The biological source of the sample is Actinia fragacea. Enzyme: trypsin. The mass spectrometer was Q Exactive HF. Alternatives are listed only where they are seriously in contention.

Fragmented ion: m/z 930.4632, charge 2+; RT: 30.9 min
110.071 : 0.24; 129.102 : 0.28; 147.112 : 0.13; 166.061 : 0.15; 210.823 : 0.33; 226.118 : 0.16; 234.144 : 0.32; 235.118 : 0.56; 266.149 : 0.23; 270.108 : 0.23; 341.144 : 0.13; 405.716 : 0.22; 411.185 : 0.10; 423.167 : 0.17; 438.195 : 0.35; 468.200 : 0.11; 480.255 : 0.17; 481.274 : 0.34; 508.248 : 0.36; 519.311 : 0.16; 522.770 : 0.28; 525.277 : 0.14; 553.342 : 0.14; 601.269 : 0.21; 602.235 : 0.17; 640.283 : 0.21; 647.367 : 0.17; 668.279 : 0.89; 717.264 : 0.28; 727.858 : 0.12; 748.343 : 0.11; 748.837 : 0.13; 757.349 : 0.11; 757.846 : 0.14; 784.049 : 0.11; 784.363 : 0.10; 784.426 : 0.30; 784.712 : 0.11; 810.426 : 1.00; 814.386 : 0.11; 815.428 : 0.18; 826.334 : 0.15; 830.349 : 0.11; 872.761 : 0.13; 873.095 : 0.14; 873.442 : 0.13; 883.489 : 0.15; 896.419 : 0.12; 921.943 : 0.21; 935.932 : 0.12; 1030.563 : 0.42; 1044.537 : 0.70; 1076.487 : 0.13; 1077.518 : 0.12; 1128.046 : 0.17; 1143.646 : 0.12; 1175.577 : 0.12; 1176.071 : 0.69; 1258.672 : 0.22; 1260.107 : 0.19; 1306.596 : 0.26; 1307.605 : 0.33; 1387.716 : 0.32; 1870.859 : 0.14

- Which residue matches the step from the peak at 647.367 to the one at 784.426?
  The two peaks differ by 137.059; this matches histidine (H), residue mass 137.059.

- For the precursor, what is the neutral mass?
  Evaluating 2 × (m/z − 1.00728) gives 1858.912 Da.

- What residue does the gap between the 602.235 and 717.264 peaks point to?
  Peak-to-peak difference 115.029; matches aspartate (D), residue mass 115.027.

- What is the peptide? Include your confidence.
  {"DDNKEDIFVHQTAISK": "99%"}

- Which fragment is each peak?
  m/z 1030.563: y_9
m/z 1387.716: y_12
m/z 234.144: y_2
m/z 784.426: y_7
m/z 129.102: y_1-H2O
m/z 717.264: b_6
m/z 110.071: imm H
m/z 1258.672: y_11
m/z 921.943: p-NH3²⁺
m/z 815.428: y_14²⁺
m/z 647.367: y_6
m/z 602.235: b_5
m/z 519.311: y_5
m/z 883.489: y_8
m/z 757.846: b_13²⁺ iso1
m/z 1076.487: b_9
m/z 147.112: y_1
m/z 748.837: b_13-NH3²⁺
m/z 1143.646: y_10
m/z 757.349: b_13²⁺
m/z 830.349: b_7
m/z 748.343: b_13-H2O²⁺